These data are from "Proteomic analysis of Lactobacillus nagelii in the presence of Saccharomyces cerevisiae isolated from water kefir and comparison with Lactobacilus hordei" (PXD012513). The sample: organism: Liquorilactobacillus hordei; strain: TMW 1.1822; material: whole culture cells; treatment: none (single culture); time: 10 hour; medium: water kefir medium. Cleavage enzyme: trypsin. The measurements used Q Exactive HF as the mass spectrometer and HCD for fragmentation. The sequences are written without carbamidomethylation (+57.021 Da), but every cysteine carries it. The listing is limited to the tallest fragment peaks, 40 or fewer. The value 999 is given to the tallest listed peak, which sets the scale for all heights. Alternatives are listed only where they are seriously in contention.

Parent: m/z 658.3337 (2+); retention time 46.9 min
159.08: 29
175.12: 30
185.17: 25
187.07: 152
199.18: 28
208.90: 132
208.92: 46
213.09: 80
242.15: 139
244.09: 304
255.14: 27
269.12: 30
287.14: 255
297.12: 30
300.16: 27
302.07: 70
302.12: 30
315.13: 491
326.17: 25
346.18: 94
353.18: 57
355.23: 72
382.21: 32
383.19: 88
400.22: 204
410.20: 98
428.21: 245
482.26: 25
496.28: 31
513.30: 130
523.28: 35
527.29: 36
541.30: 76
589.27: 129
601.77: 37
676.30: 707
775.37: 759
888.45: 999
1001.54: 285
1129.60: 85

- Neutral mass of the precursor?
  A neutral mass of 1314.653 Da follows from (m/z − 1.00728) × 2.

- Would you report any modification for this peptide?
  No, there is none to report.

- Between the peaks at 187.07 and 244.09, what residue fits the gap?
  Observed difference: 57.02. Matching residue: glycine (G). Residue mass: 57.02.

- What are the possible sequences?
  GEGAILVSNEGNR, probability 0.99

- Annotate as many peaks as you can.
  175.12  y1
346.18  y3
589.27  y5
676.30  y6
775.37  y7
888.45  y8
1001.54  y9
1129.60  y11
187.07  b2
244.09  b3
315.13  b4
428.21  b5
541.30  b6
297.12  b4-H2O
410.20  b5-H2O
523.28  b6-H2O
159.08  a2
287.14  a4
400.22  a5
513.30  a6
242.15  int(GAI)
355.23  int(GAIL)

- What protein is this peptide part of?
  Flavocytochrome c (BSQ49_00605, A0A3S6QLQ7, Liquorilactobacillus hordei), residues 274 to 286.

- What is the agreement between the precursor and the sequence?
  The calculated value is m/z 658.3337, and the resulting error is 0.0 ppm.

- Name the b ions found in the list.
  b2, b3, b4, b5 and b6.

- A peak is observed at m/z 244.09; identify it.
  That's b3 at m/z 244.09, in other words the first 3 residues (GEG), charge 1+.